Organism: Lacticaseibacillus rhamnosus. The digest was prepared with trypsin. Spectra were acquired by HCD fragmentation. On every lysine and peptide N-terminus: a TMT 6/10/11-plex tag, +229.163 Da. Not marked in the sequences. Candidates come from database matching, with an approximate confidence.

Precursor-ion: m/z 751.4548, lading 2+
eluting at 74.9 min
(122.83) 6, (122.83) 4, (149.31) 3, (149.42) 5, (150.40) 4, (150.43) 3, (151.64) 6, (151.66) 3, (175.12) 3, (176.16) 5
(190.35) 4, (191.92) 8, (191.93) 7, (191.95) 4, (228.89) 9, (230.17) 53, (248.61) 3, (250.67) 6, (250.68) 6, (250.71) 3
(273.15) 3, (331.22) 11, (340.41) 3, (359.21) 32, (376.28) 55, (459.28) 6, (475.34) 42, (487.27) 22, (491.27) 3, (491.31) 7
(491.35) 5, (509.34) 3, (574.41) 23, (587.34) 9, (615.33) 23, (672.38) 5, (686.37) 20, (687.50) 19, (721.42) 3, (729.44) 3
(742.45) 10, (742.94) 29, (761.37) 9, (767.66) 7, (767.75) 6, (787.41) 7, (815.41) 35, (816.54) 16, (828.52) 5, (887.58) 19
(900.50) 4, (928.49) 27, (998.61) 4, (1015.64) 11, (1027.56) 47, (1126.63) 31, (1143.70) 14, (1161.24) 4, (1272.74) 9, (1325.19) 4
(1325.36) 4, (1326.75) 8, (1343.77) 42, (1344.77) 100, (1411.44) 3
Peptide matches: {"EQQAELVVK": "very strong"}
Modifications: only the fixed ones | Monoisotopic mass: 1500.8917 Da | Mass error: +2.2 ppm | Intensity explained: 63% | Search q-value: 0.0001 | Organism: Lacticaseibacillus rhamnosus | Observed mass: 1500.895 Da | Order taken from the database: none
Explained peaks:
m/z 376.28: y1
m/z 475.34: y2
m/z 574.41: y3
m/z 687.50: y4
m/z 816.54: y5
m/z 887.58: y6
m/z 1015.64: y7
m/z 1143.70: y8
m/z 359.21: b1
m/z 487.27: b2
m/z 615.33: b3
m/z 686.37: b4
m/z 815.41: b5
m/z 928.49: b6
m/z 1027.56: b7
m/z 1126.63: b8
m/z 998.61: y7-NH3
m/z 331.22: a1
m/z 459.28: a2
m/z 587.34: a3
m/z 787.41: a5
m/z 900.50: a6
m/z 742.45: precursor-H2O^2
m/z 742.94: precursor-NH3^2
m/z 230.17: whole tag